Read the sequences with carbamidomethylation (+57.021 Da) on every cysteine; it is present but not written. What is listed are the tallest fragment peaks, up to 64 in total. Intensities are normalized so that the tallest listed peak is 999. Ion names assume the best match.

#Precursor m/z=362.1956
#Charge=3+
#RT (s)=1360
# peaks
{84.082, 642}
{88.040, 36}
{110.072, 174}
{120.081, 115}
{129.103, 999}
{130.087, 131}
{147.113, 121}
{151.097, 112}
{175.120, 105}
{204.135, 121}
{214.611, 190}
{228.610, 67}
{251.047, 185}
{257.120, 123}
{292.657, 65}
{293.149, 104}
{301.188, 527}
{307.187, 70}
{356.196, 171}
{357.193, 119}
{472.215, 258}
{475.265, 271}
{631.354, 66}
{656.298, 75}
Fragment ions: 84.082 K-NH3 immonium | 88.040 a1 | 129.103 y1-H2O | 130.087 y1-NH3 | 147.113 y1 | 151.097 y3++ | 204.135 y2 | 301.188 y3 | 307.187 y6++ | 356.196 parent-H2O+++ | 472.215 b4 | 656.298 b6
Candidate peptides:
1. DAREPSKPGK, probability 99%
Chemical formula: C45H77N15O16
Intensity explained: 67%
Backbone bonds with an ion: 5 of 9
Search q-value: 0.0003
Organism: Pseudomonas putida
Stretches of unproven order: D1-E4, P5-S6

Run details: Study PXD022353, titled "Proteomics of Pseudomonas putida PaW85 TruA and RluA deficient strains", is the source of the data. organism=Pseudomonas putida KT2440. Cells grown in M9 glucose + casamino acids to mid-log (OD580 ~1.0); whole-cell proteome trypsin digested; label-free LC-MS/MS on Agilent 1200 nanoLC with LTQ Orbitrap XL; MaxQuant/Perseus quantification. For digestion, trypsin was used. Tandem mass spectra were obtained on LTQ Orbitrap XL.